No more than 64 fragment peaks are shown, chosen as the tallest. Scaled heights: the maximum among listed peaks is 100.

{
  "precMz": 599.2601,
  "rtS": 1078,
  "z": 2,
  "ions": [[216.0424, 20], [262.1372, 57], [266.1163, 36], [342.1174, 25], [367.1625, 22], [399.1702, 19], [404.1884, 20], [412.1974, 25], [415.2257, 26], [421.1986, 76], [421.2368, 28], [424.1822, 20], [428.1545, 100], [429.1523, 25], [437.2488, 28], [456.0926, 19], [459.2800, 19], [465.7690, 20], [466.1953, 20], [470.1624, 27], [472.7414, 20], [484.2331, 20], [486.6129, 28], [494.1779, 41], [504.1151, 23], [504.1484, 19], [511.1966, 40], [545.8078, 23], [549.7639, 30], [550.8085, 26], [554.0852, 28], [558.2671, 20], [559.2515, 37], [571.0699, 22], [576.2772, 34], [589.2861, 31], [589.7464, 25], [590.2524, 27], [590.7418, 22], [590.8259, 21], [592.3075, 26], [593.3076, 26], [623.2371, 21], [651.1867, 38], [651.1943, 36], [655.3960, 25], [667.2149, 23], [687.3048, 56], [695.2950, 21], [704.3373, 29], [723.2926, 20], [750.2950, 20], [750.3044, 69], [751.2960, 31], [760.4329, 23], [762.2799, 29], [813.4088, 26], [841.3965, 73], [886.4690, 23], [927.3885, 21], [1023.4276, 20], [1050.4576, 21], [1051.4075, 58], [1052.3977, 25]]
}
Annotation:
- y2 +DK, 262.1372
- y4 +QW, 576.2772
- y5 +Q, 704.3373
- y6 +H, 841.3965
- y6++, 421.1986
- b3 +Y(+79.97)LH, 494.1779
- b5 +QQ, 750.2950
- b7 +WD, 1051.4075
- y4-H2O, 558.2671
- y4-NH3, 559.2515
- y5-NH3, 687.3048
- y6-H2O++, 412.1974
- a1, 216.0424
- p-H2O++, 590.2524
- p-NH3++, 590.7418
Proposed peptides:
1) Y(+79.97)LHQQWDK (confidence 99%)
Modified residues: phosphorylation on Y1
Formula: C52H73N14O17P
Calculated monoisotopic mass: 1196.5016 Da
Precursor mass error: +3.4 ppm
Explained intensity: 31%
Taxon: Homo sapiens
Observed mass: 1196.506 Da

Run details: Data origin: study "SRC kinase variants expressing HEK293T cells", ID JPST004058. Organism(s): Homo sapiens. The sample: strain: HEK293T; material: cell lysate; extract: TiO2 phosphopeptide enrichment. Digested with trypsin.